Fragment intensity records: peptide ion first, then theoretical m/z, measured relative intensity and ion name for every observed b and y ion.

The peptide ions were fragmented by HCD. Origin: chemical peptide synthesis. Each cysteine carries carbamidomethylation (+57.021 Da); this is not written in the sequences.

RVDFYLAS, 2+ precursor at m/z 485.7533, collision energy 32
	Masse 106.050 Int. 190 y1
	Masse 177.087 Int. 170 y2
	Masse 256.177 Int. 10 b2
	Masse 371.204 Int. 150 b3
	Masse 518.272 Int. 390 b4
	Masse 681.336 Int. 999 b5
	Masse 794.420 Int. 639 b6
	Masse 865.457 Int. 90 b7

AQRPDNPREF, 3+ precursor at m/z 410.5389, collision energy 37
	Masse 166.086 Int. 110 y1
	Masse 178.606 Int. 40 b3 2+
	Masse 200.103 Int. 80 b2
	Masse 226.119 Int. 30 y3 2+
	Masse 274.645 Int. 80 y4 2+
	Masse 356.204 Int. 190 b3
	Masse 437.706 Int. 40 y7 2+
	Masse 451.230 Int. 180 y3
	Masse 468.244 Int. 30 b8 2+
	Masse 515.757 Int. 180 y8 2+
	Masse 548.283 Int. 999 y4
	Masse 568.284 Int. 300 b5
	Masse 579.786 Int. 220 y9 2+
	Masse 662.326 Int. 300 y5
	Masse 682.327 Int. 90 b6
	Masse 777.353 Int. 80 y6
	Masse 874.405 Int. 230 y7

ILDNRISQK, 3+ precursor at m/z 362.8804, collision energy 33
	Masse 147.113 Int. 999 y1
	Masse 275.171 Int. 80 y2
	Masse 362.203 Int. 150 y3
	Masse 373.219 Int. 330 y6 2+
	Masse 430.733 Int. 170 y7 2+
	Masse 475.287 Int. 100 y4
	Masse 487.275 Int. 240 y8 2+
	Masse 745.432 Int. 450 y6
	Masse 860.458 Int. 190 y7

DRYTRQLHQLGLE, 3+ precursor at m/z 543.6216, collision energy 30
	Masse 148.060 Int. 350 y1
	Masse 261.145 Int. 120 y2
	Masse 318.166 Int. 30 y3
	Masse 346.677 Int. 10 b5 2+
	Masse 431.250 Int. 20 y4
	Masse 467.249 Int. 30 b7 2+
	Masse 535.778 Int. 340 b8 2+
	Masse 599.807 Int. 390 b9 2+
	Masse 656.349 Int. 230 b10 2+
	Masse 684.860 Int. 999 b11 2+
	Masse 696.367 Int. 10 y6
	Masse 741.402 Int. 330 b12 2+

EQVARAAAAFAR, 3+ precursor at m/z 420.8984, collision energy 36
	Masse 175.119 Int. 999 y1
	Masse 246.156 Int. 270 y2
	Masse 258.108 Int. 30 b2
	Masse 393.224 Int. 490 y3
	Masse 417.241 Int. 190 y8 2+
	Masse 452.759 Int. 719 y9 2+
	Masse 464.262 Int. 569 y4
	Masse 502.293 Int. 949 y10 2+
	Masse 535.299 Int. 619 y5
	Masse 606.336 Int. 340 y6
	Masse 677.373 Int. 430 y7

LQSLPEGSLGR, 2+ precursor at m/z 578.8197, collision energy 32
	Masse 175.119 Int. 20 y1
	Masse 242.150 Int. 320 b2
	Masse 329.182 Int. 220 b3
	Masse 358.190 Int. 110 y7 2+
	Masse 414.732 Int. 10 y8 2+
	Masse 489.278 Int. 90 y5
	Masse 618.321 Int. 30 y6
	Masse 715.373 Int. 999 y7
	Masse 828.457 Int. 90 y8
	Masse 915.489 Int. 619 y9
	Masse 1043.548 Int. 20 y10

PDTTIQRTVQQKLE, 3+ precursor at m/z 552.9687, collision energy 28
	Masse 148.060 Int. 555 y1
	Masse 213.087 Int. 777 b2
	Masse 261.145 Int. 333 y2
	Masse 314.135 Int. 222 b3
	Masse 389.239 Int. 111 y3
	Masse 565.320 Int. 222 y9 2+
	Masse 570.804 Int. 111 b10 2+
	Masse 621.862 Int. 333 y10 2+
	Masse 634.833 Int. 222 b11 2+
	Masse 672.386 Int. 444 y11 2+
	Masse 698.881 Int. 222 b12 2+
	Masse 722.910 Int. 999 y12 2+
	Masse 780.423 Int. 888 y13 2+

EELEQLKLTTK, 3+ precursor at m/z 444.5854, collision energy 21
	Masse 147.113 Int. 10 y1
	Masse 259.092 Int. 20 b2
	Masse 295.697 Int. 50 y5 2+
	Masse 349.208 Int. 30 y3
	Masse 352.239 Int. 100 y6 2+
	Masse 416.269 Int. 290 y7 2+
	Masse 462.292 Int. 70 y4
	Masse 480.790 Int. 899 y8 2+
	Masse 537.332 Int. 999 y9 2+
	Masse 590.387 Int. 20 y5
	Masse 601.853 Int. 60 y10 2+
	Masse 703.471 Int. 20 y6

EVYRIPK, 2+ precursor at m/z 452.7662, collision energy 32
	Masse 147.113 Int. 130 y1
	Masse 229.118 Int. 80 b2
	Masse 244.166 Int. 609 y2
	Masse 274.645 Int. 10 b4 2+
	Masse 338.711 Int. 80 y5 2+
	Masse 357.250 Int. 50 y3
	Masse 388.245 Int. 130 y6 2+
	Masse 513.351 Int. 140 y4
	Masse 548.283 Int. 330 b4
	Masse 661.367 Int. 230 b5
	Masse 676.414 Int. 999 y5
	Masse 758.420 Int. 130 b6
	Masse 775.482 Int. 110 y6

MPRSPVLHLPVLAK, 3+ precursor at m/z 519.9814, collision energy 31
	Masse 147.113 Int. 290 y1
	Masse 218.150 Int. 230 y2
	Masse 264.181 Int. 20 y5 2+
	Masse 285.147 Int. 50 b5 2+
	Masse 331.234 Int. 140 y3
	Masse 334.681 Int. 60 b6 2+
	Masse 389.253 Int. 260 y7 2+
	Masse 391.223 Int. 20 b7 2+
	Masse 430.302 Int. 20 y4
	Masse 459.753 Int. 999 b8 2+
	Masse 472.234 Int. 20 b4
	Masse 516.295 Int. 619 b9 2+
	Masse 527.355 Int. 799 y5
	Masse 564.821 Int. 110 b10 2+
	Masse 614.355 Int. 360 b11 2+
	Masse 640.439 Int. 300 y6
	Masse 668.355 Int. 310 b6
	Masse 670.897 Int. 190 b12 2+
	Masse 706.416 Int. 110 b13 2+
	Masse 713.948 Int. 80 y13 2+
	Masse 777.498 Int. 160 y7
	Masse 781.439 Int. 639 b7
	Masse 918.498 Int. 70 b8
	Masse 1031.582 Int. 100 b9

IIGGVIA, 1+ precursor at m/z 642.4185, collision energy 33
	Masse 203.139 Int. 160 y2
	Masse 227.175 Int. 180 b2
	Masse 284.197 Int. 40 b3
	Masse 302.207 Int. 20 y3
	Masse 341.218 Int. 290 b4
	Masse 359.229 Int. 10 y4
	Masse 416.250 Int. 60 y5
	Masse 440.287 Int. 999 b5
	Masse 529.334 Int. 20 y6
	Masse 553.371 Int. 150 b6